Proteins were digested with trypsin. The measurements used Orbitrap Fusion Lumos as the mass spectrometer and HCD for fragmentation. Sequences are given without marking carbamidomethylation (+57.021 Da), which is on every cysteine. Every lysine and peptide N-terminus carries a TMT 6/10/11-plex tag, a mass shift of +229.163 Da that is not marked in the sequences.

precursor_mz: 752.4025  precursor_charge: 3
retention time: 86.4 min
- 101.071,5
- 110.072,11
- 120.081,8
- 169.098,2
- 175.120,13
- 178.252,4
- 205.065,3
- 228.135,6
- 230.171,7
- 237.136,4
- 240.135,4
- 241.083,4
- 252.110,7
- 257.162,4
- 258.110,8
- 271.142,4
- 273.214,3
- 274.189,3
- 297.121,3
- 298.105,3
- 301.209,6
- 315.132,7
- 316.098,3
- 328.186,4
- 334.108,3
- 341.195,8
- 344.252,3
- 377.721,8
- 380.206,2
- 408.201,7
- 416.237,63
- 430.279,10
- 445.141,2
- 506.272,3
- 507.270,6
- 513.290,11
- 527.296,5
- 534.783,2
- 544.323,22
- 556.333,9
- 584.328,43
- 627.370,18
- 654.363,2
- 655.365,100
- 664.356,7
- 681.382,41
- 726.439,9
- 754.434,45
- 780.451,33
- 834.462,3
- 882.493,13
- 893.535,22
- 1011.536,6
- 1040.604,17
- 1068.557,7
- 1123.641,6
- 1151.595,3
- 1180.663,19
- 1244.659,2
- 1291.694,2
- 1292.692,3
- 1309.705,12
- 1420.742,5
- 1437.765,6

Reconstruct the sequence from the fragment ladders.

Given a precursor m/z of 752.4025 and a charge of 3+, the neutral mass equals 2254.186 Da.

y ions, from the C-terminus, starting at water plus a proton (19.018):
y1 175.120: +156.102 = R
y2 274.189: +99.069 = V
y? 430.279: +156.090 = a mass that would fit R, or G + V
y? 544.323: +114.044 = N
y? 681.382: +137.059 = H
y? 780.451: +99.069 = V
y? 893.535: +113.084 = L/I
y? 1040.604: +147.069 = F
y? 1244.659: +204.055 = a mass that would fit G + M(+15.99)
Taking the last y ion from MH+ leaves 1010.53 = an open gap

b ladder as read from the N-terminus, with a proton (1.007) as the base:
b1 301.209: +300.202 = A with the terminal +229.16
b2 416.237: +115.028 = D
b3 513.290: +97.053 = P
b4 584.328: +71.038 = A
b5 655.365: +71.037 = A
b6 754.434: +99.069 = V
b7 882.493: +128.059 = Q
b8 1011.536: +129.043 = E
b9 1068.557: +57.021 = G

Joining the ladders at b 1068.557 and y 1040.604: 147.04 = M(+15.99)

Partial sequence: ADPAAVQEGM(+15.99)FLVHN{156.090}VR. L stands for leucine or isoleucine, which have the same mass.

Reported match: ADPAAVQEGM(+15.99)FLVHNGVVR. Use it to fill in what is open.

GV weighs 156.090, for the gap of 156.090.
Calculated mass 2254.173 Da; observed 2254.186 Da.

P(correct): 99%
Matched peaks: 101.071 Q immonium; 110.072 H immonium; 120.081 F immonium; 169.098 int PA; 175.120 y_1+; 205.065 int GM(+15.99); 228.135 int VQ; 230.171 intact tag; 237.136 int VH; 240.135 int PAA; 252.110 int HN; 257.162 y_2-NH3+; 258.110 int QE; 271.142 int NGV; 273.214 a_1+; 274.189 y_2+; 297.121 int QEG-H2O; 301.209 b_1+; 315.132 int QEG; 316.098 int EGM(+15.99)-H2O; 334.108 int EGM(+15.99); 341.195 y_6++; 408.201 int VHNG; 416.237 b_2+; 430.279 y_4+; 513.290 b_3+; 527.296 y_5-NH3+; 544.323 y_5+; 556.333 a_4+; 584.328 b_4+; 627.370 a_5+; 655.365 b_5+; 664.356 y_6-NH3+; 681.382 y_6+; 726.439 a_6+; 754.434 b_6+; 780.451 y_7+; 882.493 b_7+; 893.535 y_8+; 1011.536 b_8+; 1040.604 y_9+; 1068.557 b_9+; 1123.641 y_10-CH4SO+; 1151.595 b_10-CH4SO+; 1180.663 y_11-CH4SO+; 1244.659 y_11+; 1309.705 y_12-CH4SO+; 1437.765 y_13-CH4SO+